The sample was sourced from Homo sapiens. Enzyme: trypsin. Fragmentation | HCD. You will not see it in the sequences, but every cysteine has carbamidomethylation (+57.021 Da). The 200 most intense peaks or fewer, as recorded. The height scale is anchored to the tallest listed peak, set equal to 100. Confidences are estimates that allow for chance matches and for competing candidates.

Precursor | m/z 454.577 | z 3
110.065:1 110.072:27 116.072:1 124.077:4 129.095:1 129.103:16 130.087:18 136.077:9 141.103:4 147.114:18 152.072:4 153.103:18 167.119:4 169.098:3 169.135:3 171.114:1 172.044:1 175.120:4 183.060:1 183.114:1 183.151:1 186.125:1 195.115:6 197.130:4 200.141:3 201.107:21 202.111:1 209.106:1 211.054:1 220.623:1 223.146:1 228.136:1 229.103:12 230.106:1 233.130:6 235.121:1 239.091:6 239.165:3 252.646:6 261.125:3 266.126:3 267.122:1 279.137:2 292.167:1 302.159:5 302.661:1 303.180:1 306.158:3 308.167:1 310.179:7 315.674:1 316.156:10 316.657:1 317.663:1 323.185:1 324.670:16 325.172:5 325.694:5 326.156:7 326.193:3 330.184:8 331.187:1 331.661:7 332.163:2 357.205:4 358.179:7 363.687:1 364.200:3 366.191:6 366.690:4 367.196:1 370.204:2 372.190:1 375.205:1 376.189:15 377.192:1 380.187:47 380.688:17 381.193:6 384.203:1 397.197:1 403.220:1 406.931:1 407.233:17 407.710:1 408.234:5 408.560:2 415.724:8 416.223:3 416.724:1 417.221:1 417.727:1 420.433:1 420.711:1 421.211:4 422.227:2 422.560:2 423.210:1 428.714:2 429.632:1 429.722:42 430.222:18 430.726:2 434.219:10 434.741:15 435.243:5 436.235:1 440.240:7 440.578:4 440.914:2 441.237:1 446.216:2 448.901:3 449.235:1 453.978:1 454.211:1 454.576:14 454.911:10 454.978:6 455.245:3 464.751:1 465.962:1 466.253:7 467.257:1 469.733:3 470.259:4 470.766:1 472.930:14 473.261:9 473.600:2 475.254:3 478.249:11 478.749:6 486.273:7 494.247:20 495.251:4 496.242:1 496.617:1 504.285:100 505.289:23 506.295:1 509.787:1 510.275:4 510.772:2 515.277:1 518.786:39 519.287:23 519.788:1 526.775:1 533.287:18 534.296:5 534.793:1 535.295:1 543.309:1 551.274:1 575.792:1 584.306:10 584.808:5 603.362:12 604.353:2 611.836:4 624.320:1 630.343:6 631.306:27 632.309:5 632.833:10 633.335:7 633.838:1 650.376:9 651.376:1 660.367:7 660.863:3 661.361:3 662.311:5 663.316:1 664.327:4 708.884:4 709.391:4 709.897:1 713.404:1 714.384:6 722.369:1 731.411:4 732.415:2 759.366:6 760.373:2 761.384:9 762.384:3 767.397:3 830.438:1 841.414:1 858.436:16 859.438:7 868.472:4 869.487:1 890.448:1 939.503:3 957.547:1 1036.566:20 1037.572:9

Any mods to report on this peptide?
No, none.

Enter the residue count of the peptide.
Length: 12 residues.

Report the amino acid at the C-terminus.
Lysine [K].

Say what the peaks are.
147.114  y1 +K
310.179  y2 +Y
407.233  y3 +P
504.285  y4 +P
252.646  y4++
731.411  y6 +QV
868.472  y7 +H
434.741  y7++
939.503  y8 +A
470.259  y8++
1036.566  y9 +P
518.786  y9++
584.306  y10++ +M
632.833  y11++ +P
422.227  y11+++
195.115  b2 +PP
326.156  b3 +M
423.210  b4 +P
494.247  b5 +A
631.306  b6 +H
316.156  b6++
759.366  b7 +Q
380.187  b7++
858.436  b8 +V
429.722  b8++
478.249  b9++ +P
526.775  b10++ +P
129.103  y1-H2O
130.087  y1-NH3
292.167  y2-H2O
486.273  y4-H2O
714.384  y6-NH3
510.275  y9-NH3++
575.792  y10-NH3++
624.320  y11-NH3++
841.414  b8-NH3
420.711  b8-H2O++
421.211  b8-NH3++
469.733  b9-NH3++
167.119  a2
466.253  a5
830.438  a8
448.901  precursor-NH3+++
454.576  precursor+++
141.103  internal PA-CO
169.098  internal PA
169.135  internal VP-CO
197.130  internal VP
200.141  internal QV-CO
201.107  internal PM-CO
209.106  internal AH
228.136  internal QV
229.103  internal PM
233.130  internal PY-CO
261.125  internal PY
266.126  internal HQ
306.158  internal PAH
358.179  internal PPY
397.197  internal PMPA
434.219  internal PAHQ
436.235  internal AHQV
533.287  internal PAHQV
630.343  internal PAHQVP
662.311  internal PMPAHQ
110.072  imm(H)
136.077  imm(Y)
202.111  internal PM-CO M+1
230.106  internal PM M+1
316.657  b6++ M+1
380.688  b7++ M+1
381.193  b7++ M+2
408.234  y3 M+1
422.560  y11+++ M+1
430.222  b8++ M+1
430.726  b8++ M+2
435.243  y7++ M+1
449.235  precursor-NH3+++ M+1
454.911  precursor+++ M+1
455.245  precursor+++ M+2
467.257  a5 M+1
478.749  b9++ M+1
495.251  b5 M+1
505.289  y4 M+1
506.295  y4 M+2
510.772  y9-NH3++ M+1
519.287  y9++ M+1
519.788  y9++ M+2
534.296  internal PAHQV M+1
535.295  internal PAHQV M+2
584.808  y10++ M+1
632.309  b6 M+1
633.335  y11++ M+1
633.838  y11++ M+2
663.316  internal PMPAHQ M+1
732.415  y6 M+1
760.373  b7 M+1
859.438  b8 M+1
1037.572  y9 M+1

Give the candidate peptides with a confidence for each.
{"PPMPAHQVPPYK": "almost certain, 99%"}